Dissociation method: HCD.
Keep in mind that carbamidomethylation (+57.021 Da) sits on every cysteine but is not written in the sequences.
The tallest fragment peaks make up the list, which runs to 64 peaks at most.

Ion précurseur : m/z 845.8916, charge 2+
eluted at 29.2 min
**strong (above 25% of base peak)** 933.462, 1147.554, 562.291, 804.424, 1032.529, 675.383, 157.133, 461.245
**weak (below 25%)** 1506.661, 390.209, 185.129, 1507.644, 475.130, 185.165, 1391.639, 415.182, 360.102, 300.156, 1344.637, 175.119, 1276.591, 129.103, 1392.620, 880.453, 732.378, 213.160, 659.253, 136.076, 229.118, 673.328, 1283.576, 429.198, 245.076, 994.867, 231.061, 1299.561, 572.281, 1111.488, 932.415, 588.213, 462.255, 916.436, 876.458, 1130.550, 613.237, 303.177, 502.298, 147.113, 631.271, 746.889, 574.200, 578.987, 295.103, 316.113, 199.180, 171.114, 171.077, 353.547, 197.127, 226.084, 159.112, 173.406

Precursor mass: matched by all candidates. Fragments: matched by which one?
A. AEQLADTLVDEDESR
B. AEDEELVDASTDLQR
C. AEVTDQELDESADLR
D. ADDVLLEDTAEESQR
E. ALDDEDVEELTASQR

Candidate E, ALDDEDVEELTASQR. b and y ions with a match: 1 for A, 4 for B, 3 for C, 3 for D and 17 for E.

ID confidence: confident, 99%
Peak identities:
  157.133 a2
  175.119 y1
  185.129 b2
  229.118 int. LD
  231.061 int. DD
  245.076 int. DE
  300.156 b3
  303.177 y2
  360.102 int. DDE
  390.209 y3
  415.182 b4
  461.245 y4
  475.130 int. DDED
  562.291 y5
  659.253 b6
  675.383 y6
  804.424 y7
  916.436 y8-NH3
  933.462 y8
  1032.529 y9
  1111.488 b10-H2O
  1130.550 y10-NH3
  1147.554 y10
  1276.591 y11
  1283.576 b12-H2O
  1391.639 y12
  1506.661 y13